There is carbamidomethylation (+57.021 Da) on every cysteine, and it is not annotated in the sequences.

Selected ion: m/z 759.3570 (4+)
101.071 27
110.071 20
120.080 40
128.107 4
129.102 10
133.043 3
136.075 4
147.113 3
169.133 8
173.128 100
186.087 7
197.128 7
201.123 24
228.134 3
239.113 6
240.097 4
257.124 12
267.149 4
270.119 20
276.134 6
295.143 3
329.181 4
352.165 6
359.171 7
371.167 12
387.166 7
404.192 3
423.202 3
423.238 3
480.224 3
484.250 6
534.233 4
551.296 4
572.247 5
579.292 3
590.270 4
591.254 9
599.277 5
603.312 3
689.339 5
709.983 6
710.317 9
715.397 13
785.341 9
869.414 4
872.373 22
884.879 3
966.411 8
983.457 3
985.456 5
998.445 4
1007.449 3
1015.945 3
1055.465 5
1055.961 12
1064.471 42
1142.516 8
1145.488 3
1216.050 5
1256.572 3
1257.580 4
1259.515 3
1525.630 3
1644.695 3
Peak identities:
173.128	a2
1064.471	y18^2
120.080	imm(F)
101.071	imm(Q)
201.123	b2
872.373	y8
270.119	y2
110.071	imm(H)
371.167	y3
257.124	QGA internal
1055.961	y18-NH3^2
710.317	y18^3 isotope
785.341	y7
1142.516	y20^2
966.411	y16^2
169.133	VP-CO internal
186.087	y3^2
197.128	VP internal
352.165	FFG internal
709.983	y18^3
276.134	GAF internal
484.250	y4
239.113	TH internal
599.277	y5
985.456	y9
1055.465	y18-H2O^2
1216.050	y21^2
136.075	imm(Y)
329.181	b3
267.149	FF-CO internal
228.134	VQ internal
133.043	imm(C(cam))
1145.488	y10
1525.630	y13
295.143	FF internal
884.879	y15^2
603.312	PVYKD internal
404.192	QGAF internal
1015.945	y17^2
423.202	GAFF internal
Best hit: TVQGAFFGVPVYKDHENCISGEDITHN (almost certain)
Modifications: only the fixed ones
Elemental formula: C133H196N36O44S
Explained intensity: 81%
Cleavages seen: 17 of 26
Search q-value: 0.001
Source protein: Pregnancy zone protein (Pzp, Q61838)
Position in protein: 625-651
Organism: Mus musculus
Measured neutral mass: 3033.399 Da

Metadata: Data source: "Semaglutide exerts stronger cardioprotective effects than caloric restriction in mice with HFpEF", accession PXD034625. Taxon: Mus musculus. Sample details: material: blood plasma. The protease here was trypsin. Dissociation method: HCD.